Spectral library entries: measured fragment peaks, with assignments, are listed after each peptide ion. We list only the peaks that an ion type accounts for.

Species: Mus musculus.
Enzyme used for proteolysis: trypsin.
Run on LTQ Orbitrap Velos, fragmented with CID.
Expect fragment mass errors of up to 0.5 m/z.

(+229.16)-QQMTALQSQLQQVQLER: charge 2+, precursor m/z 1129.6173
718.33 41 = b4
772.41 31 = y6
789.47 67 = b5
900.51 36 = y7
902.48 64 = b6
903.51 32 = b6 iso1
1013.57 45 = y8
1030.56 87 = b7
1228.59 100 = y10
1229.64 30 = y10 iso1
1245.63 31 = b9
1356.65 81 = y11
1357.66 30 = y11 iso1
1358.66 36 = b10
1469.71 78 = y12
1470.78 27 = y12 iso1
1486.72 32 = b11
1540.77 52 = y13
1614.78 27 = b12
1641.82 52 = y14
1713.85 34 = b13
1772.83 38 = y15
Match confidence: confident, 99%